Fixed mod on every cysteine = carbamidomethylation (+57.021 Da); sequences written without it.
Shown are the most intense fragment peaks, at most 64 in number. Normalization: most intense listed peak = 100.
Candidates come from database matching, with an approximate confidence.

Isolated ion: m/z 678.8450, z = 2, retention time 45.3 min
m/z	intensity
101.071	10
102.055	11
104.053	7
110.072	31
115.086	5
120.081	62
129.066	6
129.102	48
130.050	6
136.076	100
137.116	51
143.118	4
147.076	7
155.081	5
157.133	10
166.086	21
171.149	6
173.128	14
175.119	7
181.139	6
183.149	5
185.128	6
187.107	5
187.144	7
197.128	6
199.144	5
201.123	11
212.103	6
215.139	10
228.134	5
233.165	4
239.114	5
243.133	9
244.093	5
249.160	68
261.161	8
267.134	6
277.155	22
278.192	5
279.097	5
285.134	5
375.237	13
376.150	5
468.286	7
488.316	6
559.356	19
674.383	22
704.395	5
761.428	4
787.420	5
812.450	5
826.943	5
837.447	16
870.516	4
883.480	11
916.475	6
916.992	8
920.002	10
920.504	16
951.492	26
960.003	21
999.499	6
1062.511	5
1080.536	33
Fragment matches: {"375.237": "y3 +RVT", "488.316": "y4 +I", "559.356": "y5 +A", "674.383": "y6 +D", "837.447": "y7 +Y", "951.492": "y8 +N", "1080.536": "y9 +E", "277.155": "b2 +YL", "102.055": "y1-H2O", "201.123": "y2-H2O", "1062.511": "y9-H2O", "249.160": "a2", "136.076": "Imm-Y"}
Best match: YLENYDAIRVT - very high, 99%
Monoisotopic mass: 1355.6721 Da | Precursor mass error: +2.4 ppm | Matched intensity: 40% | Protein match: Ubiquitin carboxyl-terminal hydrolase isozyme L3 (UCHL3, P15374) | Taxon: Homo sapiens | Residues whose order the peaks leave open: Y1-L2, R9-T11

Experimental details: Organism of origin: Homo sapiens. Sample conditions: material: cell lysate; method: SILAC, Q Exactive; silac pair: MCF-10A vs MCF-7. Fragmentation was done with HCD.